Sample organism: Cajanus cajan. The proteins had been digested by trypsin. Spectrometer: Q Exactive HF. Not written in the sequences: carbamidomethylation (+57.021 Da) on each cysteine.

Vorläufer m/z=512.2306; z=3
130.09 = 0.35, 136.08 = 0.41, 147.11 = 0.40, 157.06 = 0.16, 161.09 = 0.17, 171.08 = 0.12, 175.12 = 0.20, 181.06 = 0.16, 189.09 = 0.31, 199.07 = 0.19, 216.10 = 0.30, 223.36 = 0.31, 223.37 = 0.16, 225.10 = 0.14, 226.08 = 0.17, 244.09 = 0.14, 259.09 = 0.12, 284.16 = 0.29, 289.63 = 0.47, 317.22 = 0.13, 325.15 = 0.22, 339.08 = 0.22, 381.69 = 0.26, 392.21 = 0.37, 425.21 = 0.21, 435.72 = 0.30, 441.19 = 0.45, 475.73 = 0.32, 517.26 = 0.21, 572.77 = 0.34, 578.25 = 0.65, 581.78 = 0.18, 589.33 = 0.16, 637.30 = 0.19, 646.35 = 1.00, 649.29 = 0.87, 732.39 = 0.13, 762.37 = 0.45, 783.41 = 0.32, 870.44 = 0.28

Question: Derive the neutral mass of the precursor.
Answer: The neutral mass is 1533.670 Da, from (m/z − 1.00728) × 3.

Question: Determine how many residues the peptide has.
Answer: A total of 14 residues.

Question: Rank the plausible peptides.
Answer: NEEEYSHGANSGLK
ID confidence: 0.99

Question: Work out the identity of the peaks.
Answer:
- y1-17, 130.09
- imm. Y, 136.08
- y1, 147.11
- a2, 216.10
- internal-SH, 225.10
- b2-18, 226.08
- b2, 244.09
- internal-EE, 259.09
- y3, 317.22
- y8^2, 392.21
- y9^2, 435.72
- y10^2, 517.26
- y11-18^2, 572.77
- y11^2, 581.78
- y6, 589.33
- y12-18^2, 637.30
- y7, 646.35
- y8, 783.41
- y9, 870.44

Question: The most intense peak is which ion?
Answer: m/z 646.35 = y7; the last 7 residues (GANSGLK), charge 1+.

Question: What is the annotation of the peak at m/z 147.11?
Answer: Peak at m/z 147.11, assigned y1: the last residue (K), charge 1+.